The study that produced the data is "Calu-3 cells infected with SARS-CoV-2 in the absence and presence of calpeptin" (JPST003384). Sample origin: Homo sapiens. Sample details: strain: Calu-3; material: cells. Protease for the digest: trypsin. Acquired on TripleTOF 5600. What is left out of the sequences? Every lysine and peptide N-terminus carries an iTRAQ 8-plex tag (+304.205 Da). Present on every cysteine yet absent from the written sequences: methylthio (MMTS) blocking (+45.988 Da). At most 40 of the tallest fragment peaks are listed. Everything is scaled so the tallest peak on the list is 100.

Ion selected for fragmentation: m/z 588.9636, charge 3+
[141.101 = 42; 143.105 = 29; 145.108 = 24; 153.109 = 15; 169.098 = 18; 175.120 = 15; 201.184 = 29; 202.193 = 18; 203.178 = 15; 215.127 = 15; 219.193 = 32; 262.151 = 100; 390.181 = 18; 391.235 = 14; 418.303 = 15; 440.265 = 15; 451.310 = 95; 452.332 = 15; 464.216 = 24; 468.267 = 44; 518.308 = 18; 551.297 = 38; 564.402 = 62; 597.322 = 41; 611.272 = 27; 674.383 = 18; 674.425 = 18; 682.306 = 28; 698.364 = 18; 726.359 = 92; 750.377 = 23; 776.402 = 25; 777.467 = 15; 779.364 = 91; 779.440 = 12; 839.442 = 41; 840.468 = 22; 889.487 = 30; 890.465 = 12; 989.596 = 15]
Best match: YEELFPAFSDSR
Probability correct: 0.99
Competing matches: none close
Modifications: only the fixed ones | Chemical formula: C74[13C]7H117N18[15N]O25 | Monoisotopic mass: 1763.8673 Da | Mass error: +0.9 ppm | Intensity explained: 48% | Cleavages seen: 10 of 11 | Protein match: Alpha-soluble NSF attachment protein (NAPA, P54920) | Taxon: Homo sapiens | Measured neutral mass: 1763.869 Da
Peaks accounted for: 141.10 int. PA-CO; 169.10 int. PA; 175.12 y1; 262.15 y2; 390.18 y7++; 464.22 y4; 468.27 b1; 597.32 b2; 611.27 y5; 682.31 y6; 698.36 a3; 726.36 b3; 779.36 y7; 839.44 b4